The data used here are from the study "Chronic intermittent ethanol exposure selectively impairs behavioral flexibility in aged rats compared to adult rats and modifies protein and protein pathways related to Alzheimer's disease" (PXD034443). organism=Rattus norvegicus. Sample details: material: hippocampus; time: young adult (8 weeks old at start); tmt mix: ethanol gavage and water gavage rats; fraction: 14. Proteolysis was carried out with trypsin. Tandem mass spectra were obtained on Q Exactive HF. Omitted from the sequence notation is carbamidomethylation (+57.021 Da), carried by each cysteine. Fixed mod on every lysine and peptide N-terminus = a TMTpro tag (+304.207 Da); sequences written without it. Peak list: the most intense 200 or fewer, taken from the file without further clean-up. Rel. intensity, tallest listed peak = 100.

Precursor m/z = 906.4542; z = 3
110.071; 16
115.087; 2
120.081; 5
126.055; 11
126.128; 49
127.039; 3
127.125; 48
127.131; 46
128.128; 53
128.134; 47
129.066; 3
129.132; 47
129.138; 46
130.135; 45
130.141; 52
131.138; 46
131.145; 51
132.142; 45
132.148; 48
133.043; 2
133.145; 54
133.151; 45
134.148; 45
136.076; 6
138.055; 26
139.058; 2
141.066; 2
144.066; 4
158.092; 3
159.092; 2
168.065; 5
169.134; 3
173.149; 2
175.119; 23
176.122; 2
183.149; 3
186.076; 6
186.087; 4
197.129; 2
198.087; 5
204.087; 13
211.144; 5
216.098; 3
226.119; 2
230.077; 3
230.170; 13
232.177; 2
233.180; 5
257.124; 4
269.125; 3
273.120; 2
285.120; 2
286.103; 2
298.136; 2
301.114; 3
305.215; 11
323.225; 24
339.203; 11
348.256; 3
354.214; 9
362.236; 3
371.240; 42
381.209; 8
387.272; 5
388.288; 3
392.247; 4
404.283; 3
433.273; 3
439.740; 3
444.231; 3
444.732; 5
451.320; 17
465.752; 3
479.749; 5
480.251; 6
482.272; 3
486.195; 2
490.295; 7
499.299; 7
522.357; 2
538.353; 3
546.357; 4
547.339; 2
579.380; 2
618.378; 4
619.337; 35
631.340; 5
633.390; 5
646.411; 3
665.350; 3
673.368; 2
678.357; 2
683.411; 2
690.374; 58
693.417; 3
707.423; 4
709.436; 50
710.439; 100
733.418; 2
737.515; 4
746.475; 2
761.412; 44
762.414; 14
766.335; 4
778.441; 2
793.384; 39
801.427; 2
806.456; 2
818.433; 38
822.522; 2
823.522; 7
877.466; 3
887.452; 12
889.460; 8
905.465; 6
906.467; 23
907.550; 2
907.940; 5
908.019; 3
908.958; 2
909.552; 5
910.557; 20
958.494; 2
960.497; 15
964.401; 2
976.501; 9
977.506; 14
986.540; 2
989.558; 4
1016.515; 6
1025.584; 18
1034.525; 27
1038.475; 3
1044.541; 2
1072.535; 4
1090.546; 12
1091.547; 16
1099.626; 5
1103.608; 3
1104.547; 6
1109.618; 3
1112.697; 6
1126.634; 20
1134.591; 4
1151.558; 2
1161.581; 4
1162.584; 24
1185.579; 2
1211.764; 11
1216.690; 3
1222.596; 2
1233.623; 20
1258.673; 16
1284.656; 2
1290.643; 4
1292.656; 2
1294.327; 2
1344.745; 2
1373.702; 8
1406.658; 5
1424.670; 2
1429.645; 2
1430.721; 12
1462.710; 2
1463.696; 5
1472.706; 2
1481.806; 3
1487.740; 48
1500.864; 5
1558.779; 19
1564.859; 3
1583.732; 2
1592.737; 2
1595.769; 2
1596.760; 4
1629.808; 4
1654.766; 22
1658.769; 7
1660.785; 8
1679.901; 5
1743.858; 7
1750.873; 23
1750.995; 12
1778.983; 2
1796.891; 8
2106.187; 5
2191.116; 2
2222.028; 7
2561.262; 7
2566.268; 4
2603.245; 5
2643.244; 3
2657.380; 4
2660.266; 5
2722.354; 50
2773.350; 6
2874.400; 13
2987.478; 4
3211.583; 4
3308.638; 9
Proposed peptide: GGAEAAGSAGGAAGGDMTDSIPLQPVR
Conf.: firm
Mods: only the fixed ones; Monoisotopic mass: 2716.3411 Da; Mass error: -0.1 ppm; Share of listed intensity explained: 52%; Cleavages seen: 16 of 26; Protein match: Phospholipid-transporting ATPase (Atp9a, A0A8I6GI47); Position in protein: 43-69; Observed mass: 2716.341 Da; Residues whose order the peaks leave open: G2-A3, S8-A9, A13-M17, T18-D19, P22-L23, P25-V26
Peak assignments: reporter ion (126.128) | reporter ion (127.125) | reporter ion (127.131) | reporter ion (128.128) | reporter ion (128.134) | reporter ion (129.132) | reporter ion (129.138) | reporter ion (130.135) | reporter ion (130.141) | reporter ion (131.138) | reporter ion (131.145) | reporter ion (132.142) | reporter ion (132.148) | reporter ion (133.145) | reporter ion (133.151) | reporter ion (134.148) | y1-NH3 (158.092) | y1 (175.119) | y1 13C (176.122) | int(AGG) (186.087) | int(AGS-H2O) (198.087) | int(AGS) (216.098) | int(GGD) (230.077) | int(AGGA) (257.124) | int(GSAG) (273.120) | int(AGGD) (301.114) | whole tag (305.215) | int(PLQ) (339.203) | y3-NH3 (354.214) | b1 (362.236) | y3 (371.240) | y4-NH3 (482.272) | b3 (490.295) | y4 (499.299) | b4 (619.337) | b5 (690.374) | y6 (709.436) | a6 (733.418) | b6 (761.412) | b6 13C (762.414) | b7 (818.433) | y7 (822.522) | b8-H2O (887.452) | y8 (909.552) | b9-H2O (958.494) | b9 (976.501) | b11-H2O (1072.535) | b11 (1090.546) | b11 13C (1091.547) | b12 (1161.581) | b17 (1592.737)